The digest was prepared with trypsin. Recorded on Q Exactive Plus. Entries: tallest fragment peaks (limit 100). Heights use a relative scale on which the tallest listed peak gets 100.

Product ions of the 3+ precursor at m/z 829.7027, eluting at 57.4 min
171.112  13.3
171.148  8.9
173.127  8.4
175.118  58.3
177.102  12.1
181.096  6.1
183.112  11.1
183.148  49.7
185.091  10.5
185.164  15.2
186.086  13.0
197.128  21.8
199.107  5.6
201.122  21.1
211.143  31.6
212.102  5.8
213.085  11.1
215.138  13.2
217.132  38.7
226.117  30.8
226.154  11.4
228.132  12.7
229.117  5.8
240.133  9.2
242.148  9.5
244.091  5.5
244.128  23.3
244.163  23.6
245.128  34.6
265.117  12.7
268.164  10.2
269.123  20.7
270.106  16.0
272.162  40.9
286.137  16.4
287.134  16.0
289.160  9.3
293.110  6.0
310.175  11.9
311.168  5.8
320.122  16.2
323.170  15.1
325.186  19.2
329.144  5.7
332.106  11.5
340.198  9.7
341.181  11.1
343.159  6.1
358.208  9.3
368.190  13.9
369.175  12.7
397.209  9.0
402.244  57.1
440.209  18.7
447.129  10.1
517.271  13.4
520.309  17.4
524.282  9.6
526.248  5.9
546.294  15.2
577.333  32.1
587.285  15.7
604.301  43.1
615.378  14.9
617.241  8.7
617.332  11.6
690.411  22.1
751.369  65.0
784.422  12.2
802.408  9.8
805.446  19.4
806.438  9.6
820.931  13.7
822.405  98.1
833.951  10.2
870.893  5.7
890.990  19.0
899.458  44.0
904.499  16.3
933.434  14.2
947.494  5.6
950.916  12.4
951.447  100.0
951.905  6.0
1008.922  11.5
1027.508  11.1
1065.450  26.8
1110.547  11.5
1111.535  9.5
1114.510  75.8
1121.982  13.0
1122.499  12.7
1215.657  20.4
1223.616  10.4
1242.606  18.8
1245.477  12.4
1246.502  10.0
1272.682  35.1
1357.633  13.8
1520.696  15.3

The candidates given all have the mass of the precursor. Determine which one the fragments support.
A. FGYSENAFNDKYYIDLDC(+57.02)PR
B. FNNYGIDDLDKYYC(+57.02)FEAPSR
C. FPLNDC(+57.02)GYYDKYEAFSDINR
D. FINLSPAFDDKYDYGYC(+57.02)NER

Candidate C.

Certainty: 0.99
Fragment ions:
175.12: y1+
289.16: y2+
402.24: y3+
517.27: y4+
604.30: y5+
751.37: y6+
822.41: y7+
951.45: y8+
1114.51: y9+
1242.61: y10+
1357.63: y11+
1520.70: y12+
870.89: y14++
950.92: y15++
1065.45: y17++
1121.98: y18++
245.13: b2+
358.21: b3+
587.29: b5+
1245.48: b10+
933.43: y8-H2O+
340.20: b3-H2O+
217.13: a2+
183.15: internal PL-CO
201.12: internal DI-CO
211.14: internal PL
228.13: internal LN
229.12: internal DI
244.13: internal DK
265.12: internal YE-CO
293.11: internal YE
325.19: internal PLN
343.16: internal LND
440.21: internal PLND
447.13: internal NDC(+57.02)G